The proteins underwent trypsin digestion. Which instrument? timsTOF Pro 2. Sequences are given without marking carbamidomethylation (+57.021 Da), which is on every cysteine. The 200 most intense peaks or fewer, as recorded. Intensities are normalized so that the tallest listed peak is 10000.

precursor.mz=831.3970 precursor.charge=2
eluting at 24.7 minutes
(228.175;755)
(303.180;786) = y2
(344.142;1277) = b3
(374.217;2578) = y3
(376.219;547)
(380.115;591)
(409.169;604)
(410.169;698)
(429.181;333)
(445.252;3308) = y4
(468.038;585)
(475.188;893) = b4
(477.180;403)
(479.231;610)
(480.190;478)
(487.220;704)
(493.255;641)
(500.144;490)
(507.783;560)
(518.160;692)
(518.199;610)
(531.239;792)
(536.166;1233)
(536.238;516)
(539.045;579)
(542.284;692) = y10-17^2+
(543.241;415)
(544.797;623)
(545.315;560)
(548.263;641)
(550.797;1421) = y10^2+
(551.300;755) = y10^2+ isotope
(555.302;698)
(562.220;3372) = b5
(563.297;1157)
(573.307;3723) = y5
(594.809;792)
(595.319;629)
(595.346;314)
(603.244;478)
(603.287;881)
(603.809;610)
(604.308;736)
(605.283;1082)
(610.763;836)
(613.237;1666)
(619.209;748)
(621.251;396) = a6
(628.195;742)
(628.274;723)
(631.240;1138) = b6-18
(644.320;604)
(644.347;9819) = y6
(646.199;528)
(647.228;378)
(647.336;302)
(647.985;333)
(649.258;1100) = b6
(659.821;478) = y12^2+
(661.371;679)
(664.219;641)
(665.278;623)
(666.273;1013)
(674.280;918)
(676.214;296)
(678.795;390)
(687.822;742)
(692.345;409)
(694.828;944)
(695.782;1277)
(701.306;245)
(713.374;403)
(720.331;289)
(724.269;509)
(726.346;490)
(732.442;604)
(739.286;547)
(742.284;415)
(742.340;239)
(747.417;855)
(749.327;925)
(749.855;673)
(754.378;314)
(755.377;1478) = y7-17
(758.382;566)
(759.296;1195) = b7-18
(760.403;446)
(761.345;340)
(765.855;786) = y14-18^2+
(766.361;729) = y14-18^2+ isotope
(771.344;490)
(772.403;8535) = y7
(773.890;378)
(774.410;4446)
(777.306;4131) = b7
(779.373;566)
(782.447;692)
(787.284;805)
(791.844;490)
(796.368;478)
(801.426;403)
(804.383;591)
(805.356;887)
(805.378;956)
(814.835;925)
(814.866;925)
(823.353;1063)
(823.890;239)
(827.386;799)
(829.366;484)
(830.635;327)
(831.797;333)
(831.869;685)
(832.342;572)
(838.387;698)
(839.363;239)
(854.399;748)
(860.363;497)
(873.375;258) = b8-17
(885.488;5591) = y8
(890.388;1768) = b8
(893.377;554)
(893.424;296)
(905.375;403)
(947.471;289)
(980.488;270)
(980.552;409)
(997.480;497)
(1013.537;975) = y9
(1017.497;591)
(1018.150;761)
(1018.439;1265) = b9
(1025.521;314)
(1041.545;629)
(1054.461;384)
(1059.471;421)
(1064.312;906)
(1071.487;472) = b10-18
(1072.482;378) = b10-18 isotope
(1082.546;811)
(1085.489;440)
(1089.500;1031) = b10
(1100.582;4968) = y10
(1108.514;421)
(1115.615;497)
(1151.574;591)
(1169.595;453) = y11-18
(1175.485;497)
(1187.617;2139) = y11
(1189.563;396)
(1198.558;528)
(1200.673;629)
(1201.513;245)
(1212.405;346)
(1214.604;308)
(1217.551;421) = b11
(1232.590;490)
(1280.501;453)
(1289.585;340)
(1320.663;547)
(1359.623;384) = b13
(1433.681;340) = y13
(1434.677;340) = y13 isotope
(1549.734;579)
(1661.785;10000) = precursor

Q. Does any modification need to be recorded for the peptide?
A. None to report.

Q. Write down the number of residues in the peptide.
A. The peptide is 15 residues long.

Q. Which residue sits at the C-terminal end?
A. Arginine [R].

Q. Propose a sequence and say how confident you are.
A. IDDMSSQLQAQAAQR
Estimated confidence: 99%

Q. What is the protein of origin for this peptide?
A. Nascent polypeptide-associated complex subunit alpha-like protein 4 (At4g10480, Q9SZY1), residues 123 to 137 (other genes whose proteins hold it: 1).

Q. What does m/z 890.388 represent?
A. The identity of the m/z 890.388 peak is b8: the first 8 residues (IDDMSSQL), charge 1+.

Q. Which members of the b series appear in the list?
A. b3, b4, b5, b6, b7, b8, b9, b10, b11 and b13.